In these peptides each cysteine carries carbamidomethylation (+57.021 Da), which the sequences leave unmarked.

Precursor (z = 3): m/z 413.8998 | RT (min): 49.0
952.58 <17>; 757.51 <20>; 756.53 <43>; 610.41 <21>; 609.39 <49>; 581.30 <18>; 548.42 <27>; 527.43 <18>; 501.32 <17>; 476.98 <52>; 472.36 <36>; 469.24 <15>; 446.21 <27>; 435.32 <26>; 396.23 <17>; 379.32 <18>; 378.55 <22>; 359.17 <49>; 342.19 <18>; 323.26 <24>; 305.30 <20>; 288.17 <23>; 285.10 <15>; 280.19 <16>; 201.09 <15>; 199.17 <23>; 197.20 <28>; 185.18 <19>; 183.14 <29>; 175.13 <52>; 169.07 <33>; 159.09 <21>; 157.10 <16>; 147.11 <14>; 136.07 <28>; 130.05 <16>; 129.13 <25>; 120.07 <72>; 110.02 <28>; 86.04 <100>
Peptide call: VSTPVFHLPSR
Match probability: 0.99
Competing matches: none
Modifications: none
Elemental formula: C57H90N16O15
Calculated mass: 1238.6772 Da
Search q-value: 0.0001
Protein: RNA helicase (TGME49_253090, S8FAP9)
Order taken from the database: V1-S2, P4-V5, P9-S10
Fragment assignments: imm L/I = 86.04, imm H = 110.02, imm F = 120.07, y1-H2O = 157.10, a2 = 159.09, b2-H2O = 169.07, y1 = 175.13, b3 = 288.17, y5++ = 305.30, y3-NH3 = 342.19, y3 = 359.17, y6++ = 378.55, y4 = 472.36, y8++ = 476.98, y9++ = 527.43, y5 = 609.39, y5 isotope = 610.41, y6 = 756.53, y6 isotope = 757.51, y8 = 952.58

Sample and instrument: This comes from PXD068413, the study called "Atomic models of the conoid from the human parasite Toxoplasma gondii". The sample is from Toxoplasma gondii. Proteins were cut into peptides with trypsin. Acquisition was done on Orbitrap Eclipse. Fragment masses are of low resolution, good to about 0.5 m/z.